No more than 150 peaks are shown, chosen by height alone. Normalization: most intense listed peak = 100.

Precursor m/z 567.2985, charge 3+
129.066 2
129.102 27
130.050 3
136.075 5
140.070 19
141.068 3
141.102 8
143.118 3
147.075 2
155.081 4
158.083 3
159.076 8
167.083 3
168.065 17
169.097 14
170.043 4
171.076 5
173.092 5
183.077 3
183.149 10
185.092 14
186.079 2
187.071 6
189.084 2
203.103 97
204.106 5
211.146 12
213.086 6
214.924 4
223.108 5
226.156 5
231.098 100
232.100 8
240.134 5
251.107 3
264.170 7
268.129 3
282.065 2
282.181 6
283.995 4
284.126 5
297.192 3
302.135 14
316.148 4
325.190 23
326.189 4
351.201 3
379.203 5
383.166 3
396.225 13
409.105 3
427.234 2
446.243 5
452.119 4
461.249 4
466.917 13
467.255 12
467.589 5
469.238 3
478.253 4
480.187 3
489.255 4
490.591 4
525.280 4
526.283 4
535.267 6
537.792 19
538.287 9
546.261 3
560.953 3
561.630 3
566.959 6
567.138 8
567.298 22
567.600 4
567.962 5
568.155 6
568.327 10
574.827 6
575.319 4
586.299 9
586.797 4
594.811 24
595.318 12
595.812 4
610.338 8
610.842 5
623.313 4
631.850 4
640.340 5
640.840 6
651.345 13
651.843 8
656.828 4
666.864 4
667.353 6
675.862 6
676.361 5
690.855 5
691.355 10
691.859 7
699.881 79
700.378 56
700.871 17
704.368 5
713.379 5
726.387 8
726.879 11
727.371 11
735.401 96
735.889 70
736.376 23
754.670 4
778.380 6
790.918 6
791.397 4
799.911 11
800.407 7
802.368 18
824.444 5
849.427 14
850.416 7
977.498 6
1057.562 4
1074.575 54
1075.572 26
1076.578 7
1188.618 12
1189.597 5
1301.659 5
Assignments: 251.107 y_2 +MT, 379.203 y_3 +K, 778.380 y_6 +NRE, 849.427 y_7 +A, 1074.575 y_9 +PK, 537.792 y_9 2+, 1188.618 y_10 +N, 594.811 y_10 2+, 651.345 y_11 2+ +L, 699.881 y_12 2+ +P, 466.917 y_12 3+, 735.401 y_13 2+ +A, 799.911 y_14 2+ +E, 231.098 b_2 +TE, 302.135 b_3 +A, 790.918 b_14 2+, 1057.562 y_9-NH3, 586.299 y_10-NH3 2+, 726.387 y_13-H2O 2+, 726.879 y_13-NH3 2+, 791.397 y_14-NH3 2+, 213.086 b_2-H2O, 284.126 b_3-H2O, 203.103 a_2, 561.630 precursor-NH3 3+, 567.298 precursor 3+, 141.102 int. AP-CO, 169.097 int. AP, 183.149 int. PL-CO, 211.146 int. PL, 226.156 int. PK, 282.181 int. APL, 297.192 int. PKA, 325.190 int. PLN, 396.225 int. APLN, 204.106 a_2 isotope, 232.100 b_2 isotope, 326.189 int. PLN isotope, 467.255 y_12 3+ isotope, 467.589 y_12 3+ 2nd isotope, 538.287 y_9 2+ isotope, 586.797 y_10-NH3 2+ isotope, 595.318 y_10 2+ isotope, 595.812 y_10 2+ 2nd isotope, 651.843 y_11 2+ isotope, 700.378 y_12 2+ isotope, 700.871 y_12 2+ 2nd isotope, 727.371 y_13-NH3 2+ isotope, 800.407 y_14 2+ isotope, 850.416 y_7 isotope, 1075.572 y_9 isotope, 1076.578 y_9 2nd isotope
Candidates:
- TEAPLNPKANREKMT	very high
Molecular formula: C71H122N22O24S; Theoretical neutral mass: 1698.8723 Da; Matched intensity: 65%; Bonds covered: 11 of 14; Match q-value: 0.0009; Measured neutral mass: 1698.874 Da

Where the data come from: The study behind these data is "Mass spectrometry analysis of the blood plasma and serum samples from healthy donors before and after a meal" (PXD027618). Sample from Homo sapiens. Sample conditions: material: blood serum; clinical group: healthy; extract: endogenous peptides (below 10 kDa ultrafiltrate, C18 desalted). Protease digestion: not performed. Acquisition was done on Q Exactive HF.